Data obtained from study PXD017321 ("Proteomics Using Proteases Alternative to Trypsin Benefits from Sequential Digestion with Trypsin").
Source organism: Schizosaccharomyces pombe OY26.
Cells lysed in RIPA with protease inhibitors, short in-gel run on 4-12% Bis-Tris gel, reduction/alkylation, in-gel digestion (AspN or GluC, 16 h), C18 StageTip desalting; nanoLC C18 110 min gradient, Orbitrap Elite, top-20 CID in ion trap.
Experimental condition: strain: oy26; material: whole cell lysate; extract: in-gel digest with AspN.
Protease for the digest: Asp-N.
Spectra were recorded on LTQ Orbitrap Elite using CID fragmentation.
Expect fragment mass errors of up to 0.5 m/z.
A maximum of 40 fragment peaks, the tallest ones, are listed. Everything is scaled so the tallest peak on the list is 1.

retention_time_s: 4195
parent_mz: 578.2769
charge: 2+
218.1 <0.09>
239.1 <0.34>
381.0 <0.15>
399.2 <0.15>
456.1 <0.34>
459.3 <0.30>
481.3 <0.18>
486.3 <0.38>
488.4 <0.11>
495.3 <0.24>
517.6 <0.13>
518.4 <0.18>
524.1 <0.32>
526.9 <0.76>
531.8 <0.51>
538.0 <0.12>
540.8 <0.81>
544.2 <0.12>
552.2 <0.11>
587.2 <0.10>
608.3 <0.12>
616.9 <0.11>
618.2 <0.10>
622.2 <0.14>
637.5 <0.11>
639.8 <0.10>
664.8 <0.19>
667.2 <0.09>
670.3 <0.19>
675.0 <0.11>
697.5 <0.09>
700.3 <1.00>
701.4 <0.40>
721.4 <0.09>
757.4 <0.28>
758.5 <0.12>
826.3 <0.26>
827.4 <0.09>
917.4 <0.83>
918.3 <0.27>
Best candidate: DTIRTLGC[+57.0215]YG [secure]
Modified residues: carbamidomethylation on C8
Chemical formula: C48H78N14O17S
Calculated mass: 1154.5390 Da
Error: +0.2 ppm
Precursor neutral mass: 1154.539 Da
What each peak is: 239.1 y(2), 399.2 y(3), 456.1 y(4), 670.3 y(6), 826.3 y(7), 486.3 b(4), 587.2 b(5), 700.3 b(6), 757.4 b(7), 917.4 b(8), 459.3 b(8)++, 540.8 b(9)++, 381.0 y(3)-H2O, 701.4 b(6) isotope, 758.5 b(7) isotope, 827.4 y(7) isotope, 918.3 b(8) isotope